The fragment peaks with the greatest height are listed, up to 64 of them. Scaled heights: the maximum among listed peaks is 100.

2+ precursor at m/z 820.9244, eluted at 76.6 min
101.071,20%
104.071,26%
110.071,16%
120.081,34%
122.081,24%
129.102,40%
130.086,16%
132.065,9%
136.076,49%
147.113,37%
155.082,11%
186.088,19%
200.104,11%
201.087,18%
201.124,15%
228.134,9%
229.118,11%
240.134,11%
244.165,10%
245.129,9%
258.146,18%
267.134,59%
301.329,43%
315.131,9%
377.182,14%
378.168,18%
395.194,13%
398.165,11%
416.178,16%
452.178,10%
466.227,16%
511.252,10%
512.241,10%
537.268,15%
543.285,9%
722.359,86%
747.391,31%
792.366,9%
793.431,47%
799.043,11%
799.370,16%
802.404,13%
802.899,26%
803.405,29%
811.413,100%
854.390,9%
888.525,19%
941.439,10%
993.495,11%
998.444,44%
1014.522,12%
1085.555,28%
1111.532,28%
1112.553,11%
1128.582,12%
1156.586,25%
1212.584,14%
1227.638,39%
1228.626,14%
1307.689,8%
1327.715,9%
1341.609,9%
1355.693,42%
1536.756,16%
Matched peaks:
m/z 129.102: y1-H2O
m/z 147.113: y1
m/z 120.081: F immonium
m/z 747.391: y13++
m/z 101.071: Q immonium
m/z 258.146: y2-H2O
m/z 466.227: y8-NH3++
m/z 130.086: y1-NH3
m/z 537.268: b10-NH3++
m/z 245.129: b2
Best hit: FPLTSFRGSPFQEK, probability 0.60 or something unlisted, probability 0.40

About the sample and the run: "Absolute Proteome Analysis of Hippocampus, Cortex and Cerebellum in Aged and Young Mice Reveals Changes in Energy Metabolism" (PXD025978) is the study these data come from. Species of origin: Mus musculus. The sample: strain: C57BL/10J; extract: SDS lysate, MED FASP LysC and trypsin digest. Protein cleavage by trypsin. Instrument used: Q Exactive HF. Fragmentation used: HCD.